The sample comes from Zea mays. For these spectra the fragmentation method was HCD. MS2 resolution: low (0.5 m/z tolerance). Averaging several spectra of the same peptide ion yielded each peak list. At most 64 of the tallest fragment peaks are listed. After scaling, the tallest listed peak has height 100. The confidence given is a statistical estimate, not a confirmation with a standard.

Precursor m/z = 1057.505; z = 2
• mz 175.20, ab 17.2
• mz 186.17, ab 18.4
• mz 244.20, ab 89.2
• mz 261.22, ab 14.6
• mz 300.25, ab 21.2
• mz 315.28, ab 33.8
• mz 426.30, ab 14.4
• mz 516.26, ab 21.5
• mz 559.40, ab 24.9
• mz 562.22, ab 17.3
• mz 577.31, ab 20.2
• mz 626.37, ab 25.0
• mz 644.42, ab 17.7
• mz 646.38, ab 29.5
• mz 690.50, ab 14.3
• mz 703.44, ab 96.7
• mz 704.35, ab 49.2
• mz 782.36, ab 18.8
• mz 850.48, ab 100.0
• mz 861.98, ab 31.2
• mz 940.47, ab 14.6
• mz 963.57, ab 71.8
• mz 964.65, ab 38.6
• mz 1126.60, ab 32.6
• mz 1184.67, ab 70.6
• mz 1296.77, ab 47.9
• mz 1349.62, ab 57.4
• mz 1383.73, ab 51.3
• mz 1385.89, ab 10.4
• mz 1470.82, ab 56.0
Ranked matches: {"GISSGGGQSSLGYLFGSDEAPK": "99%"}
Molecular formula: C91H140N24O34
Bonds covered: 12 of 21
Stretches of unproven order: G1-G7, L11-G12, D18-E19, P21-K22
Fragment assignments:
m/z 244.20: y2
m/z 315.28: y3
m/z 426.30: y4-H2O
m/z 516.26: b7
m/z 559.40: y5
m/z 626.37: b8-H2O
m/z 644.42: b8
m/z 646.38: y6
m/z 703.44: y7
m/z 704.35: y7 isotope
m/z 850.48: y8
m/z 963.57: y9
m/z 964.65: y9 isotope
m/z 1126.60: y10
m/z 1296.77: y12
m/z 1383.73: y13
m/z 1470.82: y14